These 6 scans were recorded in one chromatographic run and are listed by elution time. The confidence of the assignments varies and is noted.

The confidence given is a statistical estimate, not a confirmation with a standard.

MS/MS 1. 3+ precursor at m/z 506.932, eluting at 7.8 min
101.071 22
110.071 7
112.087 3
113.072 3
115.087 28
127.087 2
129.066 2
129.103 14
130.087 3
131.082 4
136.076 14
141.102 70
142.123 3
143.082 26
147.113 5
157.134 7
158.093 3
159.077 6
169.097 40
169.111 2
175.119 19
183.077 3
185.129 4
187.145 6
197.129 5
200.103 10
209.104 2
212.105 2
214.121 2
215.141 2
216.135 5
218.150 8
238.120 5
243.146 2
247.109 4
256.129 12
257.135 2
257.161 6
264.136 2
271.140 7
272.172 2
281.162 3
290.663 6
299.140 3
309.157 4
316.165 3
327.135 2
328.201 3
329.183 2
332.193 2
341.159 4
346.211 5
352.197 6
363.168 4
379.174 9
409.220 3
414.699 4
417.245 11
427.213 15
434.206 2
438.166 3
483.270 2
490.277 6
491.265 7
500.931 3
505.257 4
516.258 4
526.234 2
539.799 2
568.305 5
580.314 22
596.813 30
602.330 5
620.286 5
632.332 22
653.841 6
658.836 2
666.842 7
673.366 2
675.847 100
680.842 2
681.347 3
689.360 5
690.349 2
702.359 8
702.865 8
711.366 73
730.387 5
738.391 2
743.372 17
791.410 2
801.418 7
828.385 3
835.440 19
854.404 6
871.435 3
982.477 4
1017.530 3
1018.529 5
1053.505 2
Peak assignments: y15^2+ = 675.847; y16^2+ = 711.366; a2 = 141.102; b2 = 169.097; y13^2+ = 596.813; y14^2+ = 632.332; y6 = 580.314; int. AG-CO = 101.071; y1 = 175.119; y9 = 835.440; b3 = 256.129; y16-H2O^2+ isotope = 702.865; y16-H2O^2+ = 702.359; y15-H2O^2+ = 666.842; y3-NH3 = 352.197; int. AS = 159.077; y6^2+ = 290.663; b3-H2O = 238.120; y12^2+ = 568.305; int. AS-CO = 131.082; b4-H2O = 309.157; y4-NH3 = 409.220; R-NH3 immonium = 112.087; y1-NH3 = 158.093; parent-H2O^3+ = 500.931; y8 = 738.391; int. PGG = 212.105; y5 = 483.270; y2 = 272.172; int. AG = 129.066
Leading candidate: PASAGGSRPGTPGGPPR
Conf.: near certain
Close rivals: none close
Mods: none; Organism: Chlamydomonas reinhardtii; Measured neutral mass: 1517.774 Da

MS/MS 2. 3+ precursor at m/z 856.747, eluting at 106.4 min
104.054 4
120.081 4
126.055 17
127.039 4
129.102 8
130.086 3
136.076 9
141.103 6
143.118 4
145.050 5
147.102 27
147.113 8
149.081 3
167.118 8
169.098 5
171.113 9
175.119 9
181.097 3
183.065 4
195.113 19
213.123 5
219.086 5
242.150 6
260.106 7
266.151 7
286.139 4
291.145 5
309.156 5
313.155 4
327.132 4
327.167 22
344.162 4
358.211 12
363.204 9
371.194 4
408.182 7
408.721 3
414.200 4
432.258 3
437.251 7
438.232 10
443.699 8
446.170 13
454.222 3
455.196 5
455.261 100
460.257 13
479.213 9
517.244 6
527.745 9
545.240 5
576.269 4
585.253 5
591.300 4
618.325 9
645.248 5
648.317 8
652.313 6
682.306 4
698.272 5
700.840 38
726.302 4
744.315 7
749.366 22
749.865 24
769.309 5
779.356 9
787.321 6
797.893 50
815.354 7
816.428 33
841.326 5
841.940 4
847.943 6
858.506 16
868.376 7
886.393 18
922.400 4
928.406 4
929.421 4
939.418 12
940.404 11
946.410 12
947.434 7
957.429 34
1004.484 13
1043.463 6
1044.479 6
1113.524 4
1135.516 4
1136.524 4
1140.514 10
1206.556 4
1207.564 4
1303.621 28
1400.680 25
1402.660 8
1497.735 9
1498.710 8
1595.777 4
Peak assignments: y4 = 455.261; y13^2+ = 700.840; b11 = 957.429; y7 = 816.428; y12 = 1303.621; y13 = 1400.680; y14^2+ isotope = 749.865; int. AAAP(ox) = 327.167; y14^2+ = 749.366; int. PP = 195.113; b10 = 886.393; y9 = 1004.484; b11-H2O = 939.418; y3 = 358.211; b11-NH3 = 940.404; y4-NH3 = 438.232; Y immonium = 136.076; y14 = 1497.735; int. PPPA = 363.204; y5 = 618.325; b2 = 171.113; int. PP-CO = 167.118; y1-H2O = 129.102; y1 = 147.113; b8 = 744.315; b9 = 815.354; int. PPA = 266.151; int. AMG = 260.106; b10-H2O = 868.376; y4-H2O = 437.251; y12^2+ = 652.313; int. PA-CO = 141.103; int. PA = 169.098; int. PPN = 309.156; int. PPAMGM = 585.253; y11 isotope = 1207.564; M immonium = 104.054; b3 = 286.139; b8-H2O = 726.302; y11 = 1206.556; a2 = 143.118; b5 = 414.200; y1-NH3 = 130.086; y7^2+ = 408.721
Leading candidate: VADGATNDAAAP(ox)PPPAMGMPTYPPNK selected as M+1
Conf.: very likely
Close rivals: none close
Mods: oxidation on P12; Organism: Chlamydomonas reinhardtii; Measured neutral mass: 2567.219 Da (M+1 peak)

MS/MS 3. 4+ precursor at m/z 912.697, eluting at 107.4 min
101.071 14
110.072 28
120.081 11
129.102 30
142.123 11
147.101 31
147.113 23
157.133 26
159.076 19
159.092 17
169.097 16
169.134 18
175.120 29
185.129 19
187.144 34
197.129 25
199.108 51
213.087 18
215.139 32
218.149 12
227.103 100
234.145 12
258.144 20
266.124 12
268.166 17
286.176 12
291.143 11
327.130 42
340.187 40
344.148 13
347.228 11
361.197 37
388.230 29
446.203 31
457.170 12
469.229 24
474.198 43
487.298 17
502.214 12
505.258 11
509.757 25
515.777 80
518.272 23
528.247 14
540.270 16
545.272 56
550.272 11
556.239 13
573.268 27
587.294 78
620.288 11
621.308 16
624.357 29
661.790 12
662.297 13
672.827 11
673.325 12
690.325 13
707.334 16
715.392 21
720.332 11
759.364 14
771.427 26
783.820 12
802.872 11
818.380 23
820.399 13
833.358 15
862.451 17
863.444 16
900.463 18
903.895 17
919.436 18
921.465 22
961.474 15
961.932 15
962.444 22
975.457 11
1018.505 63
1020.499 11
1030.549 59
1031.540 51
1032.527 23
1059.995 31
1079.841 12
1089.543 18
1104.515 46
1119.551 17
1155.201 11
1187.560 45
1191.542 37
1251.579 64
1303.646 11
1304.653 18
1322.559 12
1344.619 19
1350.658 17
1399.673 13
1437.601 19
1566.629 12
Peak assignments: y8^2+ = 515.777; y4 = 587.294; b29^2+ = 1251.579; y8 = 1030.549; y25^2+ = 1187.560; int. PEL = 340.187; y2 = 361.197; y22^2+ = 1059.995; y1 = 175.120; H immonium = 110.072; a2 = 157.133; int. PELE = 469.229; y5 = 715.392; b2 = 185.129; int. APV = 268.166; y6 = 862.451; W immonium = 159.092; int. PELEA = 540.270; y20^2+ = 961.932; y15^2+ = 759.364; Q immonium = 101.071; F immonium = 120.081; y16^2+ = 802.872
Leading candidate: LAPELEAGGAVHQPSAPVGSSSSGGGGGSDPAFKPEWR selected as M+1
Conf.: very likely
Close rivals: none close
Mods: none; Measured neutral mass: 3646.759 Da (M+1 peak)

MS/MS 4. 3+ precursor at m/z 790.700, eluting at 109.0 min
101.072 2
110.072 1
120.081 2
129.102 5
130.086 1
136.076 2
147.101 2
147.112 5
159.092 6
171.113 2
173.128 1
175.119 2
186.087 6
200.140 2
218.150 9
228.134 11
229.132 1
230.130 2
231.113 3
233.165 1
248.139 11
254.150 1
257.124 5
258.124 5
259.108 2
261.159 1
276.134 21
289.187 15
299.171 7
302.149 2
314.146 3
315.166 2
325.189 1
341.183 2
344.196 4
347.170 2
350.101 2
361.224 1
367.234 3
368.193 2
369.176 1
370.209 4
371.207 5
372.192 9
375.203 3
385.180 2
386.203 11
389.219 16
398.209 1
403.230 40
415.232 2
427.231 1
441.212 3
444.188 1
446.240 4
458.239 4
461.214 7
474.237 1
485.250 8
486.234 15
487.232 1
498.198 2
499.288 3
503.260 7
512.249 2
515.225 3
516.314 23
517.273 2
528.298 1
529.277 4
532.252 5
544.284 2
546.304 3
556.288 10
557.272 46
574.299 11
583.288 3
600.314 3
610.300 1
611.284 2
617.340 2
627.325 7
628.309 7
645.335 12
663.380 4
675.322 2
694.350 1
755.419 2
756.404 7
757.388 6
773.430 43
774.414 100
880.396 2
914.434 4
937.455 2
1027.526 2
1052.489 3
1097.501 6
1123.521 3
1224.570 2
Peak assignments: y10^2+ = 628.309; y7 = 914.434; y1 = 175.119; Q immonium = 101.072; Y immonium = 136.076; y8 = 1027.526; b10 = 880.396; H immonium = 110.072; y5 = 694.350
Leading candidate: AAGSHANDGVSM(ox)DLLGYVEYQR selected as M+1
Conf.: long shot
Close rivals: none close
Measured neutral mass: 2369.078 Da (M+1 peak)

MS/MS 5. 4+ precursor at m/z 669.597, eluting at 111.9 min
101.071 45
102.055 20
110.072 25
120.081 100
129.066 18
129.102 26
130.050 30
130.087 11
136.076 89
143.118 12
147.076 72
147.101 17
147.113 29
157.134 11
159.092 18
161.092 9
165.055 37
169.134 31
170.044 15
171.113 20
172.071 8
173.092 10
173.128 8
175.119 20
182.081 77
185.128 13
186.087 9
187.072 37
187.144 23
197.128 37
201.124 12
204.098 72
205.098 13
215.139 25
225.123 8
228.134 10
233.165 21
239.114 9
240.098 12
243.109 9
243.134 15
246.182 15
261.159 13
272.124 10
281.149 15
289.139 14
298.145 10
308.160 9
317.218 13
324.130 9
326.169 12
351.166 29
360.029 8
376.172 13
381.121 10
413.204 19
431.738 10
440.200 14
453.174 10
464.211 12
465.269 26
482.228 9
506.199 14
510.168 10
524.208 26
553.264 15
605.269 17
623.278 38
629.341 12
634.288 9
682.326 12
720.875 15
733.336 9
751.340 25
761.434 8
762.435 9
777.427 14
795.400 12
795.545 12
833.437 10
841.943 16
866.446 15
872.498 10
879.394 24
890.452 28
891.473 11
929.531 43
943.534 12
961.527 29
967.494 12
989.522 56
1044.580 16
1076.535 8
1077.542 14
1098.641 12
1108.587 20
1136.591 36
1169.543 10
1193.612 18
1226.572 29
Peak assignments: Q immonium = 101.071; b6 = 623.278; b2 = 187.072; y1 = 147.113; y1-H2O = 129.102; b5 = 524.208; b7 = 751.340; H immonium = 110.072; b8 = 879.394; a1 = 102.055; W immonium = 159.092; b6-H2O = 605.269; y15^2+ = 841.943; y9 = 1044.580; y13^2+ = 720.875; y2 = 246.182; b5-H2O = 506.199; b8^2+ = 440.200; y14^2+ = 777.427; y3 = 317.218; b7^2+ = 376.172; y8 = 943.534; y1-NH3 = 130.087; y15-NH3^2+ = 833.437; y7 = 872.498; b4 = 453.174; b7-H2O = 733.336; b3 = 324.130
Leading candidate: EGHEAVQQLELTASHTAWQLQAVK selected as M+1
Conf.: near certain
Close rivals: none close
Mods: none; Organism: Chlamydomonas reinhardtii; Measured neutral mass: 2674.359 Da (M+1 peak)

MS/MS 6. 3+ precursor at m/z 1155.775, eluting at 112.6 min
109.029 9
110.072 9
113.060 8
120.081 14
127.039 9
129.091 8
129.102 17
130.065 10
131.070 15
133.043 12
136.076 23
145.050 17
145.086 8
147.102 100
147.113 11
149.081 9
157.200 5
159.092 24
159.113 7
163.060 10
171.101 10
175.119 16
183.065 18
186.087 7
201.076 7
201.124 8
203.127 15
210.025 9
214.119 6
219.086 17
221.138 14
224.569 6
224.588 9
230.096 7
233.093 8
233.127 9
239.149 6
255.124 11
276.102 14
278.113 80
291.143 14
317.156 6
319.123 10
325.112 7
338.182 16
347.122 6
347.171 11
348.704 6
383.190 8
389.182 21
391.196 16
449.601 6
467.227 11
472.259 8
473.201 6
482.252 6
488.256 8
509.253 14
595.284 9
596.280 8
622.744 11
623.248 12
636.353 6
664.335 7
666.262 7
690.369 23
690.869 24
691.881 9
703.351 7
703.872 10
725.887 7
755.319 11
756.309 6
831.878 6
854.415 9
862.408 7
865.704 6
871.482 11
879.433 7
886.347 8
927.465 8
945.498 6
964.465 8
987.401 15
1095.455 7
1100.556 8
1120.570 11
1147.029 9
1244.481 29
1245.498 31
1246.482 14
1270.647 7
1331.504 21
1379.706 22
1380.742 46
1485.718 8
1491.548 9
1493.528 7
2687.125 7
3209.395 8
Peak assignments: b2 = 278.113; y9 = 1244.481; W immonium = 159.092; Y immonium = 136.076; y10 = 1331.504; y2 = 338.182; b3 = 391.196; y1 = 175.119; y7 = 987.401; y9^2+ isotope = 623.248; C(cam) immonium = 133.043; y5 = 755.319; y3 = 467.227; y9^2+ = 622.744; y4 = 595.284; y11 = 1491.548; b4 = 488.256; y6 = 886.347; b7 = 703.351; y10^2+ = 666.262
Leading candidate: YNIPGSAC(cam)NDC(cam)C(cam)LTC(cam)WC(cam)SPC(cam)TMC(cam)QEYR selected as M+2
Conf.: very likely
Close rivals: none close
Mods: carbamidomethylation on C8, carbamidomethylation on C11, carbamidomethylation on C12, carbamidomethylation on C15, carbamidomethylation on C17, carbamidomethylation on C20 and carbamidomethylation on C23; Measured neutral mass: 3464.303 Da (M+2 peak)

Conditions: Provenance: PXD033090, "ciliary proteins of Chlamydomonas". Sample species: Chlamydomonas reinhardtii. The study asks how different transition zone proteins control the protein composition of cilia in Chlamydomonas reinhardtii. Cilia were isolated from wild type and three transition zone mutants (tctn1, cep290, nphp4) and profiled by label-free proteomics. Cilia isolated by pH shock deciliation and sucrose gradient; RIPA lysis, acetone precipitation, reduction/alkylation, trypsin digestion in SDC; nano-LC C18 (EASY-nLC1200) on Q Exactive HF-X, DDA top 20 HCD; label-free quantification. Recorded for this sample: strain: 21gr (CC-1690, mt+); genotype: wild type; material: cilia. The sample was digested using trypsin. Acquired with HCD fragmentation.